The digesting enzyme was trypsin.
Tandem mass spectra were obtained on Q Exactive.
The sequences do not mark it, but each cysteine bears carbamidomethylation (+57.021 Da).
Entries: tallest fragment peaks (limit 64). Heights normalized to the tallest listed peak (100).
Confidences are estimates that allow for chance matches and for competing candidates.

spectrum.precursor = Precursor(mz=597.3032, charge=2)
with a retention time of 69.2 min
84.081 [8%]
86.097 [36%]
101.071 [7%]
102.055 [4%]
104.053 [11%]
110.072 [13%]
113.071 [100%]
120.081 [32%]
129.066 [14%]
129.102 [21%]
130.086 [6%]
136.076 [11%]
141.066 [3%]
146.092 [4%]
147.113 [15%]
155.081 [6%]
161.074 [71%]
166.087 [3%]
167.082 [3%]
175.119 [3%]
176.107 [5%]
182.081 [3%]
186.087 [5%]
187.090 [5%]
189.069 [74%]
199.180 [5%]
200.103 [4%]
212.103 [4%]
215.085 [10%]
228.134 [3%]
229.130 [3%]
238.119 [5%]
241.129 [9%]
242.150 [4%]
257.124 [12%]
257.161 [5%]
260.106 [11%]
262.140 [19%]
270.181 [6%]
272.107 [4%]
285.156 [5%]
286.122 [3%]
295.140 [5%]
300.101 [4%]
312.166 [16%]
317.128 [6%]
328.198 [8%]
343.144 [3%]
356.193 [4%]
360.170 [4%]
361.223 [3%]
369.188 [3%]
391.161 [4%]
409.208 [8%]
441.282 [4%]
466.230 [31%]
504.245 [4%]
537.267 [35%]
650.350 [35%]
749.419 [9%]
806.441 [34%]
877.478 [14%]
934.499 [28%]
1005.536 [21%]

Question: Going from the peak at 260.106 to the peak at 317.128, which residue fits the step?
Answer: The match is glycine (G): gap 57.022, residue mass 57.021.

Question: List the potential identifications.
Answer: GMAGAGVLAGFDK (firm)

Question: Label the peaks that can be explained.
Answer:
immonium K-17: 84.081
immonium L/I: 86.097
int(AG-28): 101.071
immonium M: 104.053
immonium F: 120.081
int(AG): 129.066
y1-18: 129.102
y1-17: 130.086
y1: 147.113
a2: 161.074
int(GAG): 186.087
b2: 189.069
int(AGA): 200.103
int(AGV): 228.134
int(LAG): 242.150
int(AGAG): 257.124
b3: 260.106
y2: 262.140
int(GVL): 270.181
int(GAGV): 285.156
b4: 317.128
int(AGFD): 391.161
y3: 409.208
y4: 466.230
y5: 537.267
y6: 650.350
y7: 749.419
y8: 806.441
y9: 877.478
y10: 934.499
y11: 1005.536